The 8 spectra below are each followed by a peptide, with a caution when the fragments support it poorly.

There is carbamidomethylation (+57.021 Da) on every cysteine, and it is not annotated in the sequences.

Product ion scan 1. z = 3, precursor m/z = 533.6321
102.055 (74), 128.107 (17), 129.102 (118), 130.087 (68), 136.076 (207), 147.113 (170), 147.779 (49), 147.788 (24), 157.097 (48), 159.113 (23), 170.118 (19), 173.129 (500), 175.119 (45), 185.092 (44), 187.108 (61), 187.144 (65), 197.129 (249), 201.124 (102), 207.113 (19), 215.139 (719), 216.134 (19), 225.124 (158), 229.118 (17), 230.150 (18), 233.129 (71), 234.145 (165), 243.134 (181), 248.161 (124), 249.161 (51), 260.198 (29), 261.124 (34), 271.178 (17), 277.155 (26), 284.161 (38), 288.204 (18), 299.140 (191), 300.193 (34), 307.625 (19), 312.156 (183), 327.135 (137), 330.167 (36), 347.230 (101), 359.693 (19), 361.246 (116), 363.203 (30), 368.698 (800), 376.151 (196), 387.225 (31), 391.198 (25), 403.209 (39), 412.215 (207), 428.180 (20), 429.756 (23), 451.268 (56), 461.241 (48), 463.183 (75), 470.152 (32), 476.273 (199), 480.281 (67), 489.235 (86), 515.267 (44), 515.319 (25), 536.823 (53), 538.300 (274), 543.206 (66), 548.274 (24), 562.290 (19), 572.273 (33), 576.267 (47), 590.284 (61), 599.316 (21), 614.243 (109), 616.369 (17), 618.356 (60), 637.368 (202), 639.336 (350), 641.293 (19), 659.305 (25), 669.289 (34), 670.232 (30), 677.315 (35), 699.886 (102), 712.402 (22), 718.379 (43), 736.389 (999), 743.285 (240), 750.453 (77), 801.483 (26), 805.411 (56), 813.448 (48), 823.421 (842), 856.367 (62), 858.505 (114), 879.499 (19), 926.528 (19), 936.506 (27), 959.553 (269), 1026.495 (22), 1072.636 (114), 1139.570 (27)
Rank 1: ITSVHPKVPYIN(deam)TK via the M+1 peak
Certainty: probable
Alternatives: n/a
Labelled peaks:
129.10,y1-H2O
130.09,y1-NH3
136.08,imm Y
147.11,y1
159.11,int. SV-CO
187.11,int. SV
187.14,a2
197.13,b2-H2O
201.12,int. IN(deam)-CO
215.14,b2
229.12,int. IN(deam)
230.15,y2-H2O
233.13,int. PY-CO
248.16,y2
249.16,int. YI-CO
261.12,int. PY
277.16,int. YI
284.16,b3-H2O
312.16,int. IN(deam)T-H2O
330.17,int. IN(deam)T
359.69,y6-H2O++
368.70,y6++
476.27,y4
489.24,int. PYIN(deam)
538.30,b5
590.28,int. PYIN(deam)T
639.34,y5
718.38,y6-H2O
736.39,y6

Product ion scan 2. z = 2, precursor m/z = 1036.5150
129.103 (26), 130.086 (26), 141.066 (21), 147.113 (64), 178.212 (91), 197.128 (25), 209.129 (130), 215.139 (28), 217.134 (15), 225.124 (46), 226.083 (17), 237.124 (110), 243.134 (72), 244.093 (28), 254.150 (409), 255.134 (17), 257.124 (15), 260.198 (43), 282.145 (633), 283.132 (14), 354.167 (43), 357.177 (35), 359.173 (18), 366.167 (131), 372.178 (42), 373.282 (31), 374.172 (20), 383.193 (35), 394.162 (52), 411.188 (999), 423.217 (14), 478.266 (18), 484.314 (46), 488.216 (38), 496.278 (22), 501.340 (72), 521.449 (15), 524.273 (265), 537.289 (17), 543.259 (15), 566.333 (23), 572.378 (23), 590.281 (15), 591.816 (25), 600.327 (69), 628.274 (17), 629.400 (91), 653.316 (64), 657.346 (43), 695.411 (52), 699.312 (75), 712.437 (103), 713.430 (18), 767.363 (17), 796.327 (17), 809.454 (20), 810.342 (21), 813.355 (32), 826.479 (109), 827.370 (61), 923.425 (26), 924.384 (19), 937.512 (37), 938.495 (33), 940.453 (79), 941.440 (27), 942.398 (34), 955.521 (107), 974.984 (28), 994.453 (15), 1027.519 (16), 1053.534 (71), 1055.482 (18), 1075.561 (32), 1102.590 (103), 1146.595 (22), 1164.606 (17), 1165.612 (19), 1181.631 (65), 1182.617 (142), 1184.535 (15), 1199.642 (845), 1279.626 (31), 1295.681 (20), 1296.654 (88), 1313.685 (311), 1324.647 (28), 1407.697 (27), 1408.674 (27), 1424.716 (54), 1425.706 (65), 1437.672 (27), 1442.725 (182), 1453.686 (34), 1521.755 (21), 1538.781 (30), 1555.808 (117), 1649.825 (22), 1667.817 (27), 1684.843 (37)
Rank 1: unassigned

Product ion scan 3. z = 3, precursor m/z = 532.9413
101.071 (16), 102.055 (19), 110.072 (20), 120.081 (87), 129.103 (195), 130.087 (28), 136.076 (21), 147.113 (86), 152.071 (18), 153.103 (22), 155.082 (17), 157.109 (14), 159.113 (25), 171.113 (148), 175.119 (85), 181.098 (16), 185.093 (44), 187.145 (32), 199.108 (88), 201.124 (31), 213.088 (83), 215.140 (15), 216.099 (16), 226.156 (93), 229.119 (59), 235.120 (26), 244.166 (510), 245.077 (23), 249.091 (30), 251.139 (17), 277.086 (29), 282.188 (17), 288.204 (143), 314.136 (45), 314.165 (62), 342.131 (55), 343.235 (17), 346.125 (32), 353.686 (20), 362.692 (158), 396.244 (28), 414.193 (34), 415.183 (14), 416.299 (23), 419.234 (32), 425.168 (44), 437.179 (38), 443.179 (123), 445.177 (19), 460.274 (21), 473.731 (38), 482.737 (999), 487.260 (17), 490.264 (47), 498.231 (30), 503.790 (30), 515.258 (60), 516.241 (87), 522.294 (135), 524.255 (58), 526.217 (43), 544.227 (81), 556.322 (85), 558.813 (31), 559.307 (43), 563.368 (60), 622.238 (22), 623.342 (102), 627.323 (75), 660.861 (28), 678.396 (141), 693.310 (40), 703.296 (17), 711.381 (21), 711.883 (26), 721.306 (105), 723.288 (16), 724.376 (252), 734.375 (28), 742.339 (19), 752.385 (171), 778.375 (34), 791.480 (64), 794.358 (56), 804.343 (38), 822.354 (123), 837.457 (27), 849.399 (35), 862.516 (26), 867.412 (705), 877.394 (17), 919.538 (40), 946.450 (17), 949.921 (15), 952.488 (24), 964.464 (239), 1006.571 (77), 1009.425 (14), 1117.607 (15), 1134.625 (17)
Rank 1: not identified

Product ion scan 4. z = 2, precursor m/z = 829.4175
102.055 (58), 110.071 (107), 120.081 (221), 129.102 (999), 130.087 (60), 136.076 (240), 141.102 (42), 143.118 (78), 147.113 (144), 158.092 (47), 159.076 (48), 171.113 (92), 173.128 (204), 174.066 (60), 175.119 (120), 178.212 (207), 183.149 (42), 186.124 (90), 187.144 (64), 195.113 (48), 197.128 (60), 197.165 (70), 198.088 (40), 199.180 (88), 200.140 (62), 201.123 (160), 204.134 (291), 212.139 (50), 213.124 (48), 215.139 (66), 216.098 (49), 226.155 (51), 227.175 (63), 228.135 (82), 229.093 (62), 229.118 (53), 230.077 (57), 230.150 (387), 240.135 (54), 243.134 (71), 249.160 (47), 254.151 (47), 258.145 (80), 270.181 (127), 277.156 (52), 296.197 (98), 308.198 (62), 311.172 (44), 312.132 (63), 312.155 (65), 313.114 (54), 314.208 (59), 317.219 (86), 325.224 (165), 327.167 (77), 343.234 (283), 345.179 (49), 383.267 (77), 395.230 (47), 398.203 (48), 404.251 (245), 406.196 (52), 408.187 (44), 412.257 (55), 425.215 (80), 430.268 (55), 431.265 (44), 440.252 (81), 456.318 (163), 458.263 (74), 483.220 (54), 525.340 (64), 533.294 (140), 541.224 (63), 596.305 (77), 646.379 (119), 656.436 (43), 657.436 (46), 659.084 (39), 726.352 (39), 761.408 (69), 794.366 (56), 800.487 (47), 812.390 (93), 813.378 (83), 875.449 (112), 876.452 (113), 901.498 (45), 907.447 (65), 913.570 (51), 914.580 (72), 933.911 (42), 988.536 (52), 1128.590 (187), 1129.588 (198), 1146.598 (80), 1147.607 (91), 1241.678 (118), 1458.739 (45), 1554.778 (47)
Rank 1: no reliable match

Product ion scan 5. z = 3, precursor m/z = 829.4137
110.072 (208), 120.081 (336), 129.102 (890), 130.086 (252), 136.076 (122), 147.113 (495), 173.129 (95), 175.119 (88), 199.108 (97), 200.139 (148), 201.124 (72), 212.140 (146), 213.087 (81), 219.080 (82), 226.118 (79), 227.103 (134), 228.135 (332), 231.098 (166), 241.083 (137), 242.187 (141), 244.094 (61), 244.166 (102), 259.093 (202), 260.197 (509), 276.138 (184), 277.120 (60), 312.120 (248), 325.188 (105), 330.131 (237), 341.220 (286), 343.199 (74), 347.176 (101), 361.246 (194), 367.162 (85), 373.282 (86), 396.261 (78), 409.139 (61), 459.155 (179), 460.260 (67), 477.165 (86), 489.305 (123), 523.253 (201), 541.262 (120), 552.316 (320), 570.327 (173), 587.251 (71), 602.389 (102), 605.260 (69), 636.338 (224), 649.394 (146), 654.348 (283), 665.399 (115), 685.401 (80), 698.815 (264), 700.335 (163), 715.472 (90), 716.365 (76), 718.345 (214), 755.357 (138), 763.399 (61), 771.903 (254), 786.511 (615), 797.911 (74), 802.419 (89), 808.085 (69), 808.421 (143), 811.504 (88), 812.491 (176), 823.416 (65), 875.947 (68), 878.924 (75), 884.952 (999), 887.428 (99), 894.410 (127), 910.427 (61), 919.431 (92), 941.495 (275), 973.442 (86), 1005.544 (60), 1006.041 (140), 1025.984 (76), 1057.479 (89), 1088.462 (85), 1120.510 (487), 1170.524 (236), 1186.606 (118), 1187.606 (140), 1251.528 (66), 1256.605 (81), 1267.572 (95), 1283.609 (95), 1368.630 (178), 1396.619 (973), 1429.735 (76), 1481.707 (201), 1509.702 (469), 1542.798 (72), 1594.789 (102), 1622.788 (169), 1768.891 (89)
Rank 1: EEAM(ox)KIPEPFRAYGSDFEILK
Certainty: confident
Alternatives: n/a
Labelled peaks:
120.08,imm F
129.10,y1-H2O
130.09,y1-NH3
136.08,imm Y
147.11,y1
231.10,a2
241.08,b2-H2O
242.19,y2-H2O
259.09,b2
260.20,y2
312.12,b3-H2O
330.13,b3
347.18,int. AM(ox)K
373.28,y3
459.16,b4-H2O
460.26,int. AM(ox)KI
477.17,b4
541.26,b5-CH4SO
587.25,b5-H2O
605.26,b5
649.39,y5
654.35,b6-CH4SO
700.34,b6-H2O
718.35,b6
771.90,y13++
808.09,parent-CH4SO+++
808.42,parent-CH4SO+++ iso1
823.42,parent-H2O+++
875.95,y15-H2O++
884.95,y15++
910.43,b16-H2O++
919.43,b16++
941.50,y16++
1005.54,y17++
1006.04,y17++ iso1
1057.48,b18++
1542.80,y13
1768.89,y15

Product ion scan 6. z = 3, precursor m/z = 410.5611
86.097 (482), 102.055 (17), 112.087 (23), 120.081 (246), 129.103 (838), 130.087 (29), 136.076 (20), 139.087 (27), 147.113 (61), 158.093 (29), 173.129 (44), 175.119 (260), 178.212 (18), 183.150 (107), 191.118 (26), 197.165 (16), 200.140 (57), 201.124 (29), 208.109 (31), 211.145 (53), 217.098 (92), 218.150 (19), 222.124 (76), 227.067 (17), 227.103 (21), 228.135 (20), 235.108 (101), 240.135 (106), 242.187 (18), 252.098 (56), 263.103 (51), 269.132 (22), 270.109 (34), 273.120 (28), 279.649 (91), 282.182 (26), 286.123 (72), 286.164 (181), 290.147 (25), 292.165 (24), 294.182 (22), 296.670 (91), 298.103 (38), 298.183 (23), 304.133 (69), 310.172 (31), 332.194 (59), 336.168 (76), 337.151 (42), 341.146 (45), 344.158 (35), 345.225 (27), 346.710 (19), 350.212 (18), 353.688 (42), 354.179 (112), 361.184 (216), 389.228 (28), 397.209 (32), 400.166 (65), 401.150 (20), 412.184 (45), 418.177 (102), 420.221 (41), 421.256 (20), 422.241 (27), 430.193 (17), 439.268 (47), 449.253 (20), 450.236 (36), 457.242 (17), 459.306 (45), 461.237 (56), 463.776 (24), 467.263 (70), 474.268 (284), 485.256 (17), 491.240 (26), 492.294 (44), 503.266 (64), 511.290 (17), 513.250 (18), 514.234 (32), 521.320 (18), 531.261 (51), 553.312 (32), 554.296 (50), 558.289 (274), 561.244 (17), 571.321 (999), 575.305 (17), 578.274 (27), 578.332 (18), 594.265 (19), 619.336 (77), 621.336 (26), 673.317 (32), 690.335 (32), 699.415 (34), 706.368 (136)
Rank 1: unassigned

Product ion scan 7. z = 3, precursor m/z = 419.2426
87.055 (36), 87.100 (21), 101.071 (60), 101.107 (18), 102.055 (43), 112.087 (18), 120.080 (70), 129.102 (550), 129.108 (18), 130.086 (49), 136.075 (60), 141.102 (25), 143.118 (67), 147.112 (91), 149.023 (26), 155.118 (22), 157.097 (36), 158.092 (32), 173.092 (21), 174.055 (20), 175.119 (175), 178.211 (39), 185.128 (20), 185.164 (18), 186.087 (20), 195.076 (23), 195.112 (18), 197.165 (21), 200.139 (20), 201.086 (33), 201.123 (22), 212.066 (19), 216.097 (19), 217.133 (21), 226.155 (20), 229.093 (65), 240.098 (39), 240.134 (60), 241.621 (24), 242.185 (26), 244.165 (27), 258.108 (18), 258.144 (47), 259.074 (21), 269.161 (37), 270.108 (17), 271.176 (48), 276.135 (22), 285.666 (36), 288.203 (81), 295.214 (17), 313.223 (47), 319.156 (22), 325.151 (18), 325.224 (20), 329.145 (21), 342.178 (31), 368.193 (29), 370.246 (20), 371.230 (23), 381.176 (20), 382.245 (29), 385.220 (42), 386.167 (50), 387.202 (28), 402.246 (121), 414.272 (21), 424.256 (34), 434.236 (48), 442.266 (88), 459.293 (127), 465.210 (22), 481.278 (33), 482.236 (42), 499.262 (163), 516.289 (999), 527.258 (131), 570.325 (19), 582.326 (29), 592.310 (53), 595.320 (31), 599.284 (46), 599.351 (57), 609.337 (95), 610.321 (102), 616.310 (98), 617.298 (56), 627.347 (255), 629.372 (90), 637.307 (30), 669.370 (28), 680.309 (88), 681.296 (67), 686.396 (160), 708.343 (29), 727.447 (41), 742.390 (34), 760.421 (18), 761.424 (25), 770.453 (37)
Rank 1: (ac)-LELEVINNIR via the M+1 peak
Certainty: confident
Alternatives: n/a
Labelled peaks:
87.06,imm N
102.06,imm E
112.09,imm R-NH3
158.09,y1-NH3
175.12,y1
271.18,y2-NH3
288.20,y2
342.18,int. INN
385.22,y3-NH3
402.25,y3
499.26,y4-NH3
516.29,y4
629.37,y5

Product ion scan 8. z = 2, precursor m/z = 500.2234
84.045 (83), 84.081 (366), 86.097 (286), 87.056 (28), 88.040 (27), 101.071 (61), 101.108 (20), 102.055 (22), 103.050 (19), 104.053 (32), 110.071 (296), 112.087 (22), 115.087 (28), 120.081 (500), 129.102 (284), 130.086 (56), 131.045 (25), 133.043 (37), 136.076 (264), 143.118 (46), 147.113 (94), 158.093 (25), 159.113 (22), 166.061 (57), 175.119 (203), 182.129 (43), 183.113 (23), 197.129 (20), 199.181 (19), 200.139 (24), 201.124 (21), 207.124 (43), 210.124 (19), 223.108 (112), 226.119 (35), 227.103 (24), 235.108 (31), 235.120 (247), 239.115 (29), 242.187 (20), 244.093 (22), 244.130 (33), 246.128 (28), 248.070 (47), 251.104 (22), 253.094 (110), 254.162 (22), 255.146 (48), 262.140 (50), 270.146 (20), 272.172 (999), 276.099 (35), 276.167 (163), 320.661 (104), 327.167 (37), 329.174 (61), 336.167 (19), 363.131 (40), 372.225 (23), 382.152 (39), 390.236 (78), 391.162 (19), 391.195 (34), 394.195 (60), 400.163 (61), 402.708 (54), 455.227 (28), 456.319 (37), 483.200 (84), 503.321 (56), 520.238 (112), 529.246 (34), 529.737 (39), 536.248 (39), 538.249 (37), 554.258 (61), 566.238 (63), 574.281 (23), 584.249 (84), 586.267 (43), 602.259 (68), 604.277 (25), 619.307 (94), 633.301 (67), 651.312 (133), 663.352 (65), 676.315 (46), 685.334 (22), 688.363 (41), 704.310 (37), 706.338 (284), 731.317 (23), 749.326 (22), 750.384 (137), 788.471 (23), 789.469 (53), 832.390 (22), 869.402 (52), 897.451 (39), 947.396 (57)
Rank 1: (ac)-SYSVEDTR via the M+1 peak
Certainty: probable
Alternatives: n/a
Labelled peaks:
84.05,imm E-H2O
88.04,imm D
102.06,a1
112.09,imm R-NH3
136.08,imm Y
158.09,y1-NH3
175.12,y1
276.17,y2
391.20,y3
520.24,y4
619.31,y5
706.34,y6
869.40,y7

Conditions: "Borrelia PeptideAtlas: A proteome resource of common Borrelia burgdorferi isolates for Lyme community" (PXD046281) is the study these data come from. The sample is from Borreliella burgdorferi. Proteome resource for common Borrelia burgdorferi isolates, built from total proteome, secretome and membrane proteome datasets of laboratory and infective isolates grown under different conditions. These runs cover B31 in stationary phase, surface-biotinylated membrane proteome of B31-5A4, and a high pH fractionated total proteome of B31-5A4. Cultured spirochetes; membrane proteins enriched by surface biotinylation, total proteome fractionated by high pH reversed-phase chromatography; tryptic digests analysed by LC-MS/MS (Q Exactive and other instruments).